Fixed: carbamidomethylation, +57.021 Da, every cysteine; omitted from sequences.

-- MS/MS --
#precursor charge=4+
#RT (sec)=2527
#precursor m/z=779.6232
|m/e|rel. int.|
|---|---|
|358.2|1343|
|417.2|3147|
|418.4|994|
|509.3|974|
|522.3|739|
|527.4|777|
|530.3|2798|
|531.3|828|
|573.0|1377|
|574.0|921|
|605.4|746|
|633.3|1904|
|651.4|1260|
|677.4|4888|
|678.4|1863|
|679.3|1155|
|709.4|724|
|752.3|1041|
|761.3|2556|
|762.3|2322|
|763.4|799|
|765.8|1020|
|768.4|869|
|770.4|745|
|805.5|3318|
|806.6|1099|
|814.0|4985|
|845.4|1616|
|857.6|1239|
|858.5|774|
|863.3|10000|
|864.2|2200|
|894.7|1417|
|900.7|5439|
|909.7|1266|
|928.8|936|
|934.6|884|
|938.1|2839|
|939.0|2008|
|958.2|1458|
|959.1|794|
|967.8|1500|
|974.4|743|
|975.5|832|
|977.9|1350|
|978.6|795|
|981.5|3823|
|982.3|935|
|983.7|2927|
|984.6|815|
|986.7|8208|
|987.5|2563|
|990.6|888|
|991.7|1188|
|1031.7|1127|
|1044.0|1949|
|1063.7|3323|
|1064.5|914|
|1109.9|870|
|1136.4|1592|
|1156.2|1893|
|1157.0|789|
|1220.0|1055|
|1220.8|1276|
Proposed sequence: SLKVECGAWIGYEHTSFCGQQFILER 0.99
Modified residues: only the fixed ones
Backbone bonds with an ion: 10 of 25
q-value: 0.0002
Protein match: Beta-crystallin A3 (Cryba1, P14881)
Protein positions: 65-90
Organism: Rattus norvegicus
Precursor neutral mass: 3114.464 Da
Assigned peaks:
417.2 → y3
418.4 → y3 13C
530.3 → y4
531.3 → y4 13C
573.0 → b10++
677.4 → y5
678.4 → y5 13C
709.4 → b18+++
805.5 → y6
806.6 → y6 13C
814.0 → b21+++
845.4 → b8
857.6 → b15-H2O++
900.7 → b23+++
958.2 → y15++
974.4 → b17-H2O++
981.5 → b25+++
983.7 → b17++
986.7 → y16++
990.6 → y8
1063.7 → b18++
1136.4 → y18++
1156.2 → b20++
1220.0 → b21++

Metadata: The sample comes from Rattus norvegicus. The sample: strain: Brown Norway; material: retina. Digested with trypsin. The mass spectrometer used for acquisition was LTQ Orbitrap Velos. Fragments were measured at unit resolution, so match them within 0.5 m/z.